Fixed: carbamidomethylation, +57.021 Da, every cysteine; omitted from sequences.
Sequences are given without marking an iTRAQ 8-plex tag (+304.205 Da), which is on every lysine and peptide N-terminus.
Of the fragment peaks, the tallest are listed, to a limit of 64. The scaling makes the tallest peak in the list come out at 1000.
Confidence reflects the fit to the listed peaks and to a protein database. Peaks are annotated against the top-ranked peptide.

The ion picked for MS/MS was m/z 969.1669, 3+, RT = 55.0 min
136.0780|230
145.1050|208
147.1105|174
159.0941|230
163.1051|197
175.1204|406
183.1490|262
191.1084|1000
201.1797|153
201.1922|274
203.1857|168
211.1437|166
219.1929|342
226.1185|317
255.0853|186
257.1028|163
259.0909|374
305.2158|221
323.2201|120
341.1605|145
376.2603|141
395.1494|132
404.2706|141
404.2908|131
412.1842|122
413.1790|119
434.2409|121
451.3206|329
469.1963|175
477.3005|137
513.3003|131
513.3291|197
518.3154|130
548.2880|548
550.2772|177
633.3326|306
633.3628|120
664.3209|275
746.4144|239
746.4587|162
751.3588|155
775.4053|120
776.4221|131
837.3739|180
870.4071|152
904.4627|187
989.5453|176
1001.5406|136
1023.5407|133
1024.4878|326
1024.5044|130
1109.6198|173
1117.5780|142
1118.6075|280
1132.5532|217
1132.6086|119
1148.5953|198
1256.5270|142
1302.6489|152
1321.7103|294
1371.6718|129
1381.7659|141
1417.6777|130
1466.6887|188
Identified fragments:
y(1) +R 175.1204
y(6) 775.4053
y(7) +E 904.4627
y(9) +DL 1132.5532
y(11) +GL 1302.6489
b(2) +VN 518.3154
b(3) +D 633.3628
b(6) +LWG 989.5453
b(7) +Q 1117.5780
imm W 159.0941
Leading candidate: VNDLWGQPQFNGLDLEFDQPLR
ID confidence: 90%
Theoretical neutral mass: 2904.4713 Da | Matched intensity: 14% | Cleavages seen: 9 of 21 | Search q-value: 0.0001 | Residues whose order the peaks leave open: V1-N2, L4-G6, P8-N11, G12-L13, D14-L15, F17-L21

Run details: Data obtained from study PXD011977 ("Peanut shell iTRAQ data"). The specimen is from Arachis hypogaea. Sample conditions: run type: fraction series; material: shell; extract: high-pH reversed-phase peptide fraction; itraq channels: mixed treatment conditions. Enzyme: trypsin. Note that the instrument was TripleTOF 5600.